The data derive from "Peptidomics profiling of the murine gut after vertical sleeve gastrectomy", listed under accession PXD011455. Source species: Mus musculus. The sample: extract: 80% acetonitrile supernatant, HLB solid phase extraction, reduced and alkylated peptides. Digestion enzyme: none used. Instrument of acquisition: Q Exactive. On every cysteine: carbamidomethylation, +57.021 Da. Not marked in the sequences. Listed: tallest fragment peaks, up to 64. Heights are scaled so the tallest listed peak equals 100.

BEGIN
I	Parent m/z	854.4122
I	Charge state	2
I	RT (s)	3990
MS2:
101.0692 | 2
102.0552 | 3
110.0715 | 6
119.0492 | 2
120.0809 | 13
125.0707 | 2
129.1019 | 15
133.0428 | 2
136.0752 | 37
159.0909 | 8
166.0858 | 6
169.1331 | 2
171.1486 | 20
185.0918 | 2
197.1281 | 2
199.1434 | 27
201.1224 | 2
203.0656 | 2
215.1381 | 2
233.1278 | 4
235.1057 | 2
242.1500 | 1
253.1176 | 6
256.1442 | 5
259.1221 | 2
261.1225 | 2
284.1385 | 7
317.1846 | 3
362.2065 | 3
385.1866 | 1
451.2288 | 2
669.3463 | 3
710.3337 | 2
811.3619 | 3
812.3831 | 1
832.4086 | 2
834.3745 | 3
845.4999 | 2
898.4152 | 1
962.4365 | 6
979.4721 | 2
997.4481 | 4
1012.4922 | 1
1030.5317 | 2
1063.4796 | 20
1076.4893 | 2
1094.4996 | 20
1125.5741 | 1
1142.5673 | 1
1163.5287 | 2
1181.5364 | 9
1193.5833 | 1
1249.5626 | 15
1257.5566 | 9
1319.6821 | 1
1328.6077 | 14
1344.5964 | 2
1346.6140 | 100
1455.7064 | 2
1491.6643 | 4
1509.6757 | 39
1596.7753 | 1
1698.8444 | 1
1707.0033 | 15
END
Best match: VVYPWTQRYFDSF
Reliability: 99%
Calculated mass: 1706.8093 Da
Precursor mass error: +0.3 ppm
Backbone bonds with an ion: 8 of 12
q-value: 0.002
Neutral mass: 1706.810 Da
Fragment annotation:
  101.0692 immonium Q
  120.0809 immonium F
  136.0752 immonium Y
  159.0909 immonium W
  166.0858 y1
  171.1486 a2
  199.1434 b2
  203.0656 int. DS
  233.1278 int. YP-CO
  235.1057 y2-H2O
  253.1176 y2
  256.1442 int. PW-CO
  261.1225 int. YP
  284.1385 int. PW
  362.2065 b3
  385.1866 int. PWT
  669.3463 int. PWTQR
  832.4086 int. PWTQRY
  834.3745 y6
  962.4365 y7
  1063.4796 y8
  1249.5626 y9
  1328.6077 y10-H2O
  1346.6140 y10
  1455.7064 b11
  1491.6643 y11-H2O
  1509.6757 y11